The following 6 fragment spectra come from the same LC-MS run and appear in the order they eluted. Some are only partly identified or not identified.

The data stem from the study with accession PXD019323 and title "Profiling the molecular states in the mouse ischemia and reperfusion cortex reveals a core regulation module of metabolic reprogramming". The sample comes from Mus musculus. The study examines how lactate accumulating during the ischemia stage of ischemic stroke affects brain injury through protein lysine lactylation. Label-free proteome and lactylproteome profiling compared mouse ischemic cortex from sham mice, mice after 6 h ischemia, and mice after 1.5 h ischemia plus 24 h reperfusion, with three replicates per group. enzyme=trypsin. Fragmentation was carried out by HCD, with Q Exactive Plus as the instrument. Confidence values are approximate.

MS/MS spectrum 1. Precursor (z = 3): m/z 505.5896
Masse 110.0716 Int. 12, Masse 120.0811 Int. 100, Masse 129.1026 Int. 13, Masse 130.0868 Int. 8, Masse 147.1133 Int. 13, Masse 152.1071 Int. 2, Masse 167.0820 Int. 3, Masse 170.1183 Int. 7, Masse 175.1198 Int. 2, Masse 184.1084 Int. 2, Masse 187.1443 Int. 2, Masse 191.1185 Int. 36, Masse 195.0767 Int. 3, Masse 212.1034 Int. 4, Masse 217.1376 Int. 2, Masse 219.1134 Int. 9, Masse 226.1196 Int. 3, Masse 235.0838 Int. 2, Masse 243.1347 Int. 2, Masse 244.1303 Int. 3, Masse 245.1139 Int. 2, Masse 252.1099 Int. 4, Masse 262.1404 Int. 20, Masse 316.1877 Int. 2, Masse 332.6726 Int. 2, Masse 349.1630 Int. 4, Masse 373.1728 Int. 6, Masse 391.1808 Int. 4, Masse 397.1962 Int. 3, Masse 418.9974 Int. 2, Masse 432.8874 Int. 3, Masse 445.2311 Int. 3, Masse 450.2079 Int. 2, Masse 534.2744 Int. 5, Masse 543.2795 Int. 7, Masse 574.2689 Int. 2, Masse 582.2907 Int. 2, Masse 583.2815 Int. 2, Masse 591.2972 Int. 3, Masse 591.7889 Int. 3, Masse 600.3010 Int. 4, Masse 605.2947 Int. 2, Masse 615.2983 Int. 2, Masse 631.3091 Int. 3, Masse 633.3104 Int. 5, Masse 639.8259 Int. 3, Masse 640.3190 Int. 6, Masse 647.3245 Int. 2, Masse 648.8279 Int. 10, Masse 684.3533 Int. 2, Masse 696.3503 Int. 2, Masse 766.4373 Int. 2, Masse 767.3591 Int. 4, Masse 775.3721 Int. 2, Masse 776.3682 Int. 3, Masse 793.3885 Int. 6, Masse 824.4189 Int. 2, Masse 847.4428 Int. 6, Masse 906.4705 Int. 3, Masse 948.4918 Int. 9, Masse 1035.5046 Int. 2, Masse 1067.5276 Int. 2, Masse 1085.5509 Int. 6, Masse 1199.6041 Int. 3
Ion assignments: 120.0811 -> immonium F, 191.1185 -> a2, 262.1404 -> y2, 147.1133 -> y1, 129.1026 -> y1-H2O, 110.0716 -> immonium H, 648.8279 -> y10²⁺, 219.1134 -> b2, 948.4918 -> y7, 130.0868 -> y1-NH3, 543.2795 -> y8²⁺, 793.3885 -> int PNHTK(hib)E, 640.3190 -> y10-NH3²⁺, 847.4428 -> y6, 373.1728 -> y3-H2O, 1085.5509 -> y8, 633.3104 -> y5, 534.2744 -> y8-H2O²⁺, 600.3010 -> y9²⁺, 212.1034 -> int PN, 252.1099 -> int NH, 349.1630 -> int PNH, 391.1808 -> y3, 639.8259 -> y10-H2O²⁺, 591.7889 -> y9-NH3²⁺, 445.2311 -> int TK(hib)E, 432.8874 -> y10³⁺, 591.2972 -> y9-H2O²⁺, 244.1303 -> y2-H2O, 1199.6041 -> y9, 450.2079 -> int PNHT, 184.1084 -> int PN-CO, 582.2907 -> int HTK(hib)E, 316.1877 -> int TK(hib), 243.1347 -> int EL, 615.2983 -> y5-H2O, 245.1139 -> y2-NH3
Best hit: FAPNHTK(hib)ELEDK (confidence 90%)
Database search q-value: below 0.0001

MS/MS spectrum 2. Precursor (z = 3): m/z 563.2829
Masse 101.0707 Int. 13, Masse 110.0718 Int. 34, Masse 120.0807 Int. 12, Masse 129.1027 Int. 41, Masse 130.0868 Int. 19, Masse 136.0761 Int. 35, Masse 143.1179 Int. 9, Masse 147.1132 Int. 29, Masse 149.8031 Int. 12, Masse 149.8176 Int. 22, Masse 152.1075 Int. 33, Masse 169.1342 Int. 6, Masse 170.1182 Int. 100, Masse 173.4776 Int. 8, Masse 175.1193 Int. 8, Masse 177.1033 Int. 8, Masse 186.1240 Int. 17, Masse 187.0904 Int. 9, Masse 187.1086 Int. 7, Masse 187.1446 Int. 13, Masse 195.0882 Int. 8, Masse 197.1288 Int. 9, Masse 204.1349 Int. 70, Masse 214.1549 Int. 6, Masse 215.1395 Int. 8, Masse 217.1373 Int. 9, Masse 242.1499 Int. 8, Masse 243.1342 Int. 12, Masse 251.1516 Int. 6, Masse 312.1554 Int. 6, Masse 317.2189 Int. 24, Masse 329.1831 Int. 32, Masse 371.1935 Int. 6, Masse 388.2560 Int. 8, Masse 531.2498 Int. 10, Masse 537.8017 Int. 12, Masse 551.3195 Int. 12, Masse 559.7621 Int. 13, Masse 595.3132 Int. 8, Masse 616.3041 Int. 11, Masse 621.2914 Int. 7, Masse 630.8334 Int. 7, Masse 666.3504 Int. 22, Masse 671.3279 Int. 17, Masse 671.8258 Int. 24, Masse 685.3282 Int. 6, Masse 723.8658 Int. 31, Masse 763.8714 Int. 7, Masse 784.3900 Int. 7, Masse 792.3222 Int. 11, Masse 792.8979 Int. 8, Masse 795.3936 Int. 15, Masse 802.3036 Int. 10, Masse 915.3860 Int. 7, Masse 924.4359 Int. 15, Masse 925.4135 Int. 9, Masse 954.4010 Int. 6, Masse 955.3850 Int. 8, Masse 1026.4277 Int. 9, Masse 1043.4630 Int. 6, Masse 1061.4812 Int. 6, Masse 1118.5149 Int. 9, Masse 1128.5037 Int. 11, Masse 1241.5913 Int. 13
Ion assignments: 204.1349 -> y2, 129.1027 -> y1-H2O, 136.0761 -> immonium Y, 110.0718 -> immonium H, 329.1831 -> b2, 147.1132 -> y1, 317.2189 -> y3, 671.8258 -> y12-NH3²⁺, 666.3504 -> y6, 130.0868 -> y1-NH3, 671.3279 -> y12-H2O²⁺, 186.1240 -> y2-H2O, 924.4359 -> y8, 795.3936 -> y7, 559.7621 -> y10²⁺, 101.0707 -> immonium Q, 551.3195 -> y5, 616.3041 -> y11²⁺, 531.2498 -> y9²⁺, 1118.5149 -> y10, 195.0882 -> int GH, 242.1499 -> int QL, 388.2560 -> y4, 187.1086 -> y2-NH3, 312.1554 -> b2-NH3, 214.1549 -> int QL-CO
Best hit: NK(hib)QLGHEEDYALGK (confidence 90%)
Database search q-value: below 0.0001 | Protein's organism: Mus musculus

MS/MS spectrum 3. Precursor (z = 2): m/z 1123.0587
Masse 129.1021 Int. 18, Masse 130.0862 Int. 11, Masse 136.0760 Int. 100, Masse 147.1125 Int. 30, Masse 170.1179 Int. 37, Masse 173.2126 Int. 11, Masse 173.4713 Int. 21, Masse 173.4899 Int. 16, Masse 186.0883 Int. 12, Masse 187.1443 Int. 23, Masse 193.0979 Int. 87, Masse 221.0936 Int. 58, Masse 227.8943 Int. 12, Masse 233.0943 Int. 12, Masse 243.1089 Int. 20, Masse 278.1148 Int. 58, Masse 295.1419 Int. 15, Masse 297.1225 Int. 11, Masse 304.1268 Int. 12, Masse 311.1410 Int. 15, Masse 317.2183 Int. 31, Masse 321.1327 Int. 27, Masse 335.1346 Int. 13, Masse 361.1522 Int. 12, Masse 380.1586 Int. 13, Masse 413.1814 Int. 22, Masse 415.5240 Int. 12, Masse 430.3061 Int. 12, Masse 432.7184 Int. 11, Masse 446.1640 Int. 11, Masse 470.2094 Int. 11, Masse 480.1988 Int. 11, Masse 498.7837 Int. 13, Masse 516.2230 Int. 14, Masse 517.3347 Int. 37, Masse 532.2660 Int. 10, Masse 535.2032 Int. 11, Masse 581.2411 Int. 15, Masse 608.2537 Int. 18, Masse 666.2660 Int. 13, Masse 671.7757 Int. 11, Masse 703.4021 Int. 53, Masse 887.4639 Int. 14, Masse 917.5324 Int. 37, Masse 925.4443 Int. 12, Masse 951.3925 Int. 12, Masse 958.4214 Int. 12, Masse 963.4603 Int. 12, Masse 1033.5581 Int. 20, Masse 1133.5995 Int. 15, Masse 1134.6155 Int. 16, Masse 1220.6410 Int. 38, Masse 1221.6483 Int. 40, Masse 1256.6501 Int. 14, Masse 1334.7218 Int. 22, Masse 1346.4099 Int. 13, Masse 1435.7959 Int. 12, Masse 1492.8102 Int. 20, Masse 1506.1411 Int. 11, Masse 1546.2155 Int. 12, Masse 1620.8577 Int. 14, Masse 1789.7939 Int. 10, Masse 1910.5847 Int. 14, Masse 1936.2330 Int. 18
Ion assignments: 136.0760 -> immonium Y, 193.0979 -> a2, 278.1148 -> b3, 221.0936 -> b2, 703.4021 -> y7, 1221.6483 -> y11 isotope, 1220.6410 -> y11, 517.3347 -> y5, 917.5324 -> y8, 317.2183 -> y3, 147.1125 -> y1, 243.1089 -> int GQG, 129.1021 -> y1-H2O, 608.2537 -> b6-H2O, 1133.5995 -> y10, 186.0883 -> int GQ, 430.3061 -> y4, 130.0862 -> y1-NH3
Best hit: GYGYGQGAGTLSTDK(hib)GESLGIK (confidence 40%)

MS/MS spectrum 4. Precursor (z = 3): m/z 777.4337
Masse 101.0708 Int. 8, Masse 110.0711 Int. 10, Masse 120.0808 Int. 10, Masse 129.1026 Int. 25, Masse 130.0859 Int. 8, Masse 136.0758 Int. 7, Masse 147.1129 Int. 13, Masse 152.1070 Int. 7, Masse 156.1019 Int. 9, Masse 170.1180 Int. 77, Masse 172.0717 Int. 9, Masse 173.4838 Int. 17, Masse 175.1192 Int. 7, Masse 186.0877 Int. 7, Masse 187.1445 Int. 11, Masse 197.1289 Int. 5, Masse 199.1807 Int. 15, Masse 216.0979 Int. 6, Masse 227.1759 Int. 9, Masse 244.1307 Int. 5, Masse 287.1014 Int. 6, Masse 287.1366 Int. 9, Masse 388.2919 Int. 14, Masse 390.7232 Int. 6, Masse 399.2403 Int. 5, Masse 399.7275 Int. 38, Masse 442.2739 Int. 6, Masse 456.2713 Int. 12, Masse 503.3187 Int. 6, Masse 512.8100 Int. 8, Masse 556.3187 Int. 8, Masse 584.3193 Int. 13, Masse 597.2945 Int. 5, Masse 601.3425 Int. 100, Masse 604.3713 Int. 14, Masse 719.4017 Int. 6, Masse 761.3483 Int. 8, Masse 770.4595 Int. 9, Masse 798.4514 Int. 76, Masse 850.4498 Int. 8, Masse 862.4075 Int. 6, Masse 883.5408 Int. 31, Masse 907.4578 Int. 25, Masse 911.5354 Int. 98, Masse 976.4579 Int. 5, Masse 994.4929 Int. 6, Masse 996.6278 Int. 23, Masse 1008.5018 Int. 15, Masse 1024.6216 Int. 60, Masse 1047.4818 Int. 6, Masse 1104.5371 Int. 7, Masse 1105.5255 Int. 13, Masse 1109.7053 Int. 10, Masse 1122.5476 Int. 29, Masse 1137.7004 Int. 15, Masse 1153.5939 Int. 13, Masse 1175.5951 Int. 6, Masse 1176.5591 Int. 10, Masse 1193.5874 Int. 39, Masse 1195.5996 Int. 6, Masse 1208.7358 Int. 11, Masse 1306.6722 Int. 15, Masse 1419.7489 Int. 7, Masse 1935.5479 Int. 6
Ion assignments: 1024.6216 -> y8, 1193.5874 -> b11, 1137.7004 -> y9, 1306.6722 -> b12, 1176.5591 -> b11-NH3, 120.0808 -> immonium F, 512.8100 -> y8²⁺, 101.0708 -> immonium Q, 175.1192 -> y1
Best hit: FTGDTLAM(ox)LLNIPPQK(lac)TLLR (confidence 40%)

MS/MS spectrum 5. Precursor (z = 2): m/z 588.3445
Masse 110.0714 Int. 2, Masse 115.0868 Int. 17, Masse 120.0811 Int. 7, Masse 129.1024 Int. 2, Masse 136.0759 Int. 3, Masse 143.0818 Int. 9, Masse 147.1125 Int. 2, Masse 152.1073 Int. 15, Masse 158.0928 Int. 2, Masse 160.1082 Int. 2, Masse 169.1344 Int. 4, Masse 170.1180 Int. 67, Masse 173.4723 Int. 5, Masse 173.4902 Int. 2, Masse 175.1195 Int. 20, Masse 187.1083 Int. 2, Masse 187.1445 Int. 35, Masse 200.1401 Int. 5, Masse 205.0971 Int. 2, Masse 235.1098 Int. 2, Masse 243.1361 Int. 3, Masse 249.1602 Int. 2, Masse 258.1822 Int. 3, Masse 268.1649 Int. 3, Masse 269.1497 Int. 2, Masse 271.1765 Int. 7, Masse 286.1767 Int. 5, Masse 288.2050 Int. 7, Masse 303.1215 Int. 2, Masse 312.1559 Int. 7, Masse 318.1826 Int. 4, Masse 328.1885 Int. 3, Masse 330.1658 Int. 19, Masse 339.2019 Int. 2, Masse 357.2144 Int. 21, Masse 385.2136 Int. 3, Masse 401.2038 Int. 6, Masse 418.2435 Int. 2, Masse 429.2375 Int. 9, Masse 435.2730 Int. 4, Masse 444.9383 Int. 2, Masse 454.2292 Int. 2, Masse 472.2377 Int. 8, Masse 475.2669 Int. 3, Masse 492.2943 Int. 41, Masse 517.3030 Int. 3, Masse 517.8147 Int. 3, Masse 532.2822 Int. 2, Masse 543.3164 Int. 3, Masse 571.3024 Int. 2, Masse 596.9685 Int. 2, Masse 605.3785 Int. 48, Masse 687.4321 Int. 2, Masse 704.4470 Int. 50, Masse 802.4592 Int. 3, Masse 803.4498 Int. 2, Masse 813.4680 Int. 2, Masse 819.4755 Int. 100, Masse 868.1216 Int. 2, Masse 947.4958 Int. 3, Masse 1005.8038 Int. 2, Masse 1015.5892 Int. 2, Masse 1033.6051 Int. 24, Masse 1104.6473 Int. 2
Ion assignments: 819.4755 -> y7, 704.4470 -> y6, 605.3785 -> y5, 492.2943 -> y4, 1033.6051 -> y8, 357.2144 -> b3, 175.1195 -> y1, 330.1658 -> int K(hib)D, 115.0868 -> a2, 429.2375 -> int K(hib)DV, 143.0818 -> b2, 472.2377 -> b4, 288.2050 -> y2, 120.0811 -> immonium F, 271.1765 -> y2-NH3, 401.2038 -> int AK(hib)D, 286.1767 -> int AK(hib), 318.1826 -> int LGF, 435.2730 -> y3, 517.3030 -> y8²⁺, 475.2669 -> y4-NH3, 258.1822 -> int AK(hib)-CO, 328.1885 -> int DVL, 158.0928 -> y1-NH3, 339.2019 -> b3-H2O, 418.2435 -> y3-NH3, 454.2292 -> b4-H2O, 205.0971 -> int GF, 1015.5892 -> y8-H2O, 1104.6473 -> y9
Best hit: AAK(hib)DVLGFLR (confidence 90%)
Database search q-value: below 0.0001

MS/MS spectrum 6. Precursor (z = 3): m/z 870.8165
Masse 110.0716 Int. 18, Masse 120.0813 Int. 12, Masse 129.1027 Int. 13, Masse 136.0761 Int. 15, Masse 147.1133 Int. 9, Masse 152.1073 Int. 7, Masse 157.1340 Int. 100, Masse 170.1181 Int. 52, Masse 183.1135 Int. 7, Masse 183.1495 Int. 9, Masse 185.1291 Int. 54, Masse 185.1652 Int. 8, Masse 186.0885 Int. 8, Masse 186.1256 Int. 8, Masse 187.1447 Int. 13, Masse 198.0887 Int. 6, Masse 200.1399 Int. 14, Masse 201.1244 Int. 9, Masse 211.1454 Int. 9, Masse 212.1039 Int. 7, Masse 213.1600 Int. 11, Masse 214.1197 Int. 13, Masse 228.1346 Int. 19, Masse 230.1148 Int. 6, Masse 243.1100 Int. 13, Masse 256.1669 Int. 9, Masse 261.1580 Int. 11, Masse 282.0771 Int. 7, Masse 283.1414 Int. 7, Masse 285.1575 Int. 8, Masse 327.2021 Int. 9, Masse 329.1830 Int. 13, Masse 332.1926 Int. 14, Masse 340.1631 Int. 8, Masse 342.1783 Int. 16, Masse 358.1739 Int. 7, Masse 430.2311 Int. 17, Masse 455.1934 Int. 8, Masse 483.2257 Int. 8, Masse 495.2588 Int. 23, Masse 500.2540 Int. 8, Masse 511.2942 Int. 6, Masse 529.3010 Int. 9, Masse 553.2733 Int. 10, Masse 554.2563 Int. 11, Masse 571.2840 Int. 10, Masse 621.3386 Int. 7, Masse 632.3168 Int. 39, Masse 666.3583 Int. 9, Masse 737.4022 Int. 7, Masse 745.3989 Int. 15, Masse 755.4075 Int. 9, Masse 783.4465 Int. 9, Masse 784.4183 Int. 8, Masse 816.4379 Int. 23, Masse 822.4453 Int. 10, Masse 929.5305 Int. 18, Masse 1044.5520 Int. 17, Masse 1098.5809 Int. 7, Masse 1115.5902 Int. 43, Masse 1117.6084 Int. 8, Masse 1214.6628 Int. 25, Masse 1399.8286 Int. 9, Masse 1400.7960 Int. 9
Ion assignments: 157.1340 -> a2, 185.1291 -> b2, 1115.5902 -> y10, 632.3168 -> y5, 1214.6628 -> y11, 495.2588 -> y4, 816.4379 -> y7, 110.0716 -> immonium H, 929.5305 -> y8, 1044.5520 -> y9, 430.2311 -> int TGGK(hib), 342.1783 -> int GANV, 745.3989 -> y6, 136.0761 -> immonium Y, 332.1926 -> y3, 129.1027 -> y1-H2O, 329.1830 -> int GGK(hib), 243.1100 -> int GAN, 214.1197 -> int NV, 213.1600 -> int VI, 261.1580 -> y2, 822.4453 -> y15²⁺, 327.2021 -> int NVI, 755.4075 -> b9, 147.1133 -> y1, 201.1244 -> int VT, 256.1669 -> b3, 185.1652 -> int VI-CO, 285.1575 -> int ANV, 186.1256 -> int NV-CO, 186.0885 -> int AN, 212.1039 -> int AGT-H2O, 737.4022 -> b9-H2O, 183.1135 -> int VT-H2O, 230.1148 -> int AGT
Best hit: AIAGTGANVIVTGGK(hib)VADIALHYANK (confidence 85%)
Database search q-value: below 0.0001